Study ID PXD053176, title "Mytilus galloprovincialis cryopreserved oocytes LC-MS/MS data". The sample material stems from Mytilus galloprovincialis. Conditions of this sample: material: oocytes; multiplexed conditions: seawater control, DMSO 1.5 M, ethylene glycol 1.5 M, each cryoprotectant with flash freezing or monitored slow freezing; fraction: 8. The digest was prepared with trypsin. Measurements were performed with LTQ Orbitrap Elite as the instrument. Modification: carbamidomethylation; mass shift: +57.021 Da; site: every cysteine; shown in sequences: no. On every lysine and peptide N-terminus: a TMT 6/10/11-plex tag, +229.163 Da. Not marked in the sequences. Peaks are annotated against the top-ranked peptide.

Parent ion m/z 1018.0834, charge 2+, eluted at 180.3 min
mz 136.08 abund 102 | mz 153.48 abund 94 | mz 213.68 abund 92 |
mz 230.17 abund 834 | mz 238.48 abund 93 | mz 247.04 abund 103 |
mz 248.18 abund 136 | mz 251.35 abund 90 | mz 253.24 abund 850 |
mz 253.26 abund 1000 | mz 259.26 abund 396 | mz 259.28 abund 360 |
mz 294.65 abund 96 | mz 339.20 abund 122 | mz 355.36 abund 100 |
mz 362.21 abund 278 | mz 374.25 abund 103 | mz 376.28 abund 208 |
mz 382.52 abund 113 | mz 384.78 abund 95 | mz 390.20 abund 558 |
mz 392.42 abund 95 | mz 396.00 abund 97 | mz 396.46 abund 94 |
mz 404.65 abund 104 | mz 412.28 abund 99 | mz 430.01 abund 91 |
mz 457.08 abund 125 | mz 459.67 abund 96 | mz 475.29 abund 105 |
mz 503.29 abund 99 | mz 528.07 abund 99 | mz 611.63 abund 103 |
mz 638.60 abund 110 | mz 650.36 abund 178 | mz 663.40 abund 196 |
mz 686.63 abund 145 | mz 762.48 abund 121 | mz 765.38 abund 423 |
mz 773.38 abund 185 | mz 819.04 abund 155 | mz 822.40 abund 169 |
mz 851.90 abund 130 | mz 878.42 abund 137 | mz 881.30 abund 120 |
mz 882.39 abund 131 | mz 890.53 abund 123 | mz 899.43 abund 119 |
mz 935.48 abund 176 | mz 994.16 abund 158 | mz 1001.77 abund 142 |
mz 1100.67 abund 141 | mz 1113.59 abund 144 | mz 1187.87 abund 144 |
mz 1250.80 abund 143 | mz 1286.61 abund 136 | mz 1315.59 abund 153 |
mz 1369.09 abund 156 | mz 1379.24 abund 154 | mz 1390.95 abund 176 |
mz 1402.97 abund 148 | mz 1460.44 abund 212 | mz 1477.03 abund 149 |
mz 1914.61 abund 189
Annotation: 230.17 tag ion | 339.20 int(PLQ) | 362.21 a1 | 376.28 y1 | 390.20 b1 | 475.29 a2 | 503.29 b2 | 650.36 b3 | 663.40 y3 | 762.48 y4 | 765.38 b4 | 822.40 b5 | 890.53 y5 | 935.48 b6 | 1100.67 y7
Best hit: CIFN[Deamidated]GLPLQVTWK
Reliability: confident
Monoisotopic mass: 2034.1378 Da | Precursor error: +7.1 ppm | Matched intensity: 31% | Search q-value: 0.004 | Protein match: Uncharacterized protein (MGAL_10B022346, A0A8B6ETT5) | Position in protein: 1168-1180 | Species: Mytilus galloprovincialis | Neutral mass: 2034.152 Da | Order taken from the database: P7-L8, T11-W12